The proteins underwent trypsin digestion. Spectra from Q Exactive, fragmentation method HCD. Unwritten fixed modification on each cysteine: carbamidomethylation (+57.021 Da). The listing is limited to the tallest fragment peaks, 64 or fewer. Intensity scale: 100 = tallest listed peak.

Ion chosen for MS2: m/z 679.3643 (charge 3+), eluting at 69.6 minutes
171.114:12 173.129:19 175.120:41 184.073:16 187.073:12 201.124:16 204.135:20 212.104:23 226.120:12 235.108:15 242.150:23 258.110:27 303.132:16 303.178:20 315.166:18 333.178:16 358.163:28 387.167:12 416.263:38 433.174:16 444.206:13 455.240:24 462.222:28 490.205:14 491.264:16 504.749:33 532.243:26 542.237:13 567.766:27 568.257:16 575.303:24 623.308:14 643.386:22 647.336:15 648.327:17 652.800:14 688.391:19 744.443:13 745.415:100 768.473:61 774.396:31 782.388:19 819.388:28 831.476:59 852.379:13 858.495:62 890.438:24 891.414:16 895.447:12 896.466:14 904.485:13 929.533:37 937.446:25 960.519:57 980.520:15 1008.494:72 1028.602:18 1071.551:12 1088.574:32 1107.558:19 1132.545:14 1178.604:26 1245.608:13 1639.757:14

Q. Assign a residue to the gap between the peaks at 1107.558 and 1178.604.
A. A residue mass of 71.037, that of alanine (A), matches the observed gap of 71.046.

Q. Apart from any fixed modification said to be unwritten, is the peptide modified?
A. None to report.

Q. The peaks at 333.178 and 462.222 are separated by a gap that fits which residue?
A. The gap is 129.044, which matches glutamate (E), residue mass 129.043.

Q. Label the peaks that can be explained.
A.
204.14,y2 +GK
333.18,y3 +E
462.22,y4 +E
575.30,y5 +L
688.39,y6 +L
745.42,y7 +G
858.50,y8 +L
929.53,y9 +A
1028.60,y10 +V
774.40,b7
937.45,b8 +Y
1008.49,b9 +A
504.75,b9(2+)
1107.56,b10 +V
1178.60,b11 +A
315.17,y3-H2O
444.21,y4-H2O
242.15,int. AVA

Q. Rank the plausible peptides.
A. GFLRGDQYAVALGLLEEGK - very high, 99%

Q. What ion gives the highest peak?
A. m/z: 745.415 | Ion: y7 | Description: the last 7 residues (GLLEEGK), charge 1+

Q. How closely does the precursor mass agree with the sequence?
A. Theoretical m/z 679.3652; mass error -1.4 ppm.